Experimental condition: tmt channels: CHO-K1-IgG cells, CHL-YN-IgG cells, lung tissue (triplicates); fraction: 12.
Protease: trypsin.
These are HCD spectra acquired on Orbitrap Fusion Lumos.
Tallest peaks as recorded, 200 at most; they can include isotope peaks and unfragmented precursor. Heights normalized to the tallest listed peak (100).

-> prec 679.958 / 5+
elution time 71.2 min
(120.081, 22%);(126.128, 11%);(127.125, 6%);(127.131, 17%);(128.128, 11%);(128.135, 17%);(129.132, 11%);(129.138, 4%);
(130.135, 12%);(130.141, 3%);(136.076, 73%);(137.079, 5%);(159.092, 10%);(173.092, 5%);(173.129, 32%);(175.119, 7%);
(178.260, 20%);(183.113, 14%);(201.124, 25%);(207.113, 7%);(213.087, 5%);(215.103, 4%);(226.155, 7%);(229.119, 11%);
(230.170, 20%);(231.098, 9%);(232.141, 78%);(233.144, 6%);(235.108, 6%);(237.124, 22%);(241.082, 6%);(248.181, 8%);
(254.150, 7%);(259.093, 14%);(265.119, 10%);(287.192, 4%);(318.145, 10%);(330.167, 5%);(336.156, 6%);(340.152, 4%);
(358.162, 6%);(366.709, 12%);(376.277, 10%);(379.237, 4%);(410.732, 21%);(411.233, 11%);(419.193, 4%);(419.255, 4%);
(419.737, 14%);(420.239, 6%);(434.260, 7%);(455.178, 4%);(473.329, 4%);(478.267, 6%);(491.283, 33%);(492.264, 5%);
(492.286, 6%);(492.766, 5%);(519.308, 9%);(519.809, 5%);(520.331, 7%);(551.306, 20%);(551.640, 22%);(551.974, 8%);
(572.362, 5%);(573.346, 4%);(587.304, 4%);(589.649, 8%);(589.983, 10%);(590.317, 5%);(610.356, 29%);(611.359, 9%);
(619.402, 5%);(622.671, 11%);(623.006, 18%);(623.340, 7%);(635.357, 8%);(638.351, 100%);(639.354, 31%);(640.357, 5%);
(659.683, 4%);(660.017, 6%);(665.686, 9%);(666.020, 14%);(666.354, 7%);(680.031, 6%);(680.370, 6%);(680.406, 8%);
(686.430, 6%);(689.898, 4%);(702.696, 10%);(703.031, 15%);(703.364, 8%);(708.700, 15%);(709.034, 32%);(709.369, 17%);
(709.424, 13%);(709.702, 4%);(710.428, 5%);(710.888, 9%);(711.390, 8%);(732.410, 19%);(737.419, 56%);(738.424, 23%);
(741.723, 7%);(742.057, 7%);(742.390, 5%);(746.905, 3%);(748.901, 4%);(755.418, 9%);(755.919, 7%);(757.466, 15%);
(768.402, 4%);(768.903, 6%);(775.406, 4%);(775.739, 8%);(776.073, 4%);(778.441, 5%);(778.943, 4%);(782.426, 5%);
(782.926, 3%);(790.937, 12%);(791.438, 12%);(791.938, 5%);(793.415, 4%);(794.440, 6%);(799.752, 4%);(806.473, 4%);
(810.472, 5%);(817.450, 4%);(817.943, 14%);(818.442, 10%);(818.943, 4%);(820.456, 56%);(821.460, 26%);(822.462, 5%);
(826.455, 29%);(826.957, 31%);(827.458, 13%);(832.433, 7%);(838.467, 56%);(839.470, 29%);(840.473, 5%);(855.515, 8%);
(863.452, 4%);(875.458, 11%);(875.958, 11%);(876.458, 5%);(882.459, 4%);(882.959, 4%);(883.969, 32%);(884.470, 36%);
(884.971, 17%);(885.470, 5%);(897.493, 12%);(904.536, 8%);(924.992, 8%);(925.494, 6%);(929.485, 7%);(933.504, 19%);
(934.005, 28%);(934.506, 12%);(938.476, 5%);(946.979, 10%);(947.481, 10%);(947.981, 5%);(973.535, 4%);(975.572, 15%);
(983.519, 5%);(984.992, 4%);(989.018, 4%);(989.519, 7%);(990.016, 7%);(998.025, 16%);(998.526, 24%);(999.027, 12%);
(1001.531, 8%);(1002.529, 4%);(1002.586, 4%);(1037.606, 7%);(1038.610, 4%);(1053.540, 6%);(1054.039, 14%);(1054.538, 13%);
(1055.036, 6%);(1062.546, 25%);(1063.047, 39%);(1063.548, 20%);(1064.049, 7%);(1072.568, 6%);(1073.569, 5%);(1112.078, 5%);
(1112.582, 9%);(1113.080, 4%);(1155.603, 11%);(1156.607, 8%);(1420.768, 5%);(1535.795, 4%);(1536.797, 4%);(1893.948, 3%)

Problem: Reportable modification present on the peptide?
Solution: Yes, the peptide is modified: a TMT 6/10/11-plex tag on the N-terminus and a TMT 6/10/11-plex tag on K23.

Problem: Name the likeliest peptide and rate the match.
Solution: (tmt)-GFGFVTYATVEEVDAAMNARPHK(tmt)VDGR (secure, 99%)

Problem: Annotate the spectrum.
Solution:
  638.351 b4
  232.141 y2
  136.076 imm. Y
  820.456 b6-H2O
  737.419 b5
  838.467 b6
  1063.047 y17²⁺ isotope
  884.470 y14²⁺ isotope
  491.283 b3
  883.969 y14²⁺
  173.129 int(VT-CO)
  709.034 y17³⁺ isotope
  826.957 y13²⁺ isotope
  639.354 b4 isotope
  826.455 y13²⁺
  839.470 b6 isotope
  610.356 a4
  934.005 y15²⁺ isotope
  821.460 b6-H2O isotope
  201.124 int(VT)
  1062.546 y17²⁺
  998.526 y16²⁺ isotope
  738.424 b5 isotope
  237.124 int(TY-CO)
  120.081 imm. F
  551.640 y13³⁺ isotope
  551.306 y13³⁺
  1063.548 y17²⁺ 2nd isotope
  230.170 whole tag
  933.504 y15²⁺
  623.006 y15³⁺ isotope
  127.131 tag reporter
  709.369 y17³⁺ 2nd isotope
  128.135 tag reporter
  884.971 y14²⁺ 2nd isotope
  998.025 y16²⁺
  708.700 y17³⁺
  817.943 y13-NH3²⁺
  666.020 y16³⁺ isotope
  1054.039 y17-NH3²⁺
  259.093 int(EE)
  183.113 int(VT-H2O)
  1054.538 y17-NH3²⁺ isotope
  827.458 y13²⁺ 2nd isotope
  709.424 a5
  934.506 y15²⁺ 2nd isotope
  130.135 tag reporter
  999.027 y16²⁺ 2nd isotope
  791.438 y12²⁺ isotope
  790.937 y12²⁺
  1155.603 b9-H2O
  875.958 y14-NH3²⁺ isotope
  126.128 tag reporter
  875.458 y14-NH3²⁺
  128.128 tag reporter
  622.671 y15³⁺
  129.132 tag reporter
  229.119 int(VE)
  318.145 int(TYA-H2O)
  589.983 y14³⁺ isotope
  265.119 int(TY)
  818.442 y13-NH3²⁺ isotope
  611.359 a4 isotope
  755.418 y11²⁺
  1112.582 y18²⁺ isotope
  519.308 y7²⁺
  231.098 int(EE-CO)
  665.686 y16³⁺
  551.974 y13³⁺ 2nd isotope
  1001.531 b7
  775.739 y19³⁺ isotope
  589.649 y14³⁺
  1156.607 b9-H2O isotope
  924.992 y15-NH3²⁺
  989.519 y16-NH3²⁺
  755.919 y11²⁺ isotope
  1037.606 y7
  175.119 y1
  623.340 y15³⁺ 2nd isotope
  990.016 y16-NH3²⁺ isotope
  207.113 int(YA-CO)
  742.057 y18³⁺ isotope
  434.260 b2
  1064.049 y17²⁺ 3rd isotope
  666.354 y16³⁺ 2nd isotope
  741.723 y18³⁺
  241.082 int(EE-H2O)
  492.286 b3 isotope
  1072.568 b8
  925.494 y15-NH3²⁺ isotope
  1053.540 y17-H2O²⁺
  235.108 int(YA)
  358.162 int(VEE)
  1055.036 y17-NH3²⁺ 2nd isotope
  127.125 tag reporter
  233.144 y2 isotope
  336.156 int(TYA)
  137.079 imm. Y isotope
  876.458 y14-NH3²⁺ 2nd isotope
  782.426 y12-NH3²⁺
  572.362 int(K(tmt)VD)
  173.092 int(AT)
  640.357 b4 2nd isotope
  590.317 y14³⁺ 2nd isotope
  710.428 a5 isotope
  1112.078 y18²⁺
  810.472 a6
  791.938 y12²⁺ 2nd isotope
  983.519 b7-H2O
  885.470 y14²⁺ 3rd isotope
  742.390 y18³⁺ 2nd isotope
  1073.569 b8 isotope
  330.167 int(TVE)
  519.809 y7²⁺ isotope
  840.473 b6 2nd isotope
  822.462 b6-H2O 2nd isotope
  1038.610 y7 isotope
  776.073 y19³⁺ 2nd isotope
  989.018 y16-H2O²⁺
  129.138 tag reporter
  215.103 int(VD)
  775.406 y19³⁺
  709.702 y17³⁺ 3rd isotope
  806.473 int(PHK(tmt)VD)
  287.192 b1
  1002.529 b7 isotope
  817.450 y13-H2O²⁺
  818.943 y13-NH3²⁺ 2nd isotope
  689.898 y10²⁺
  1113.080 y18²⁺ 2nd isotope
  340.152 int(VEE-H2O)
  973.535 a7
  130.141 tag reporter
  746.905 y11-NH3²⁺
  782.926 y12-NH3²⁺ isotope

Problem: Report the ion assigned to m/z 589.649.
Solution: The identity of the m/z 589.649 peak is y14³⁺: the last 14 residues (DAAMNARPHKVDGR), charge 3+.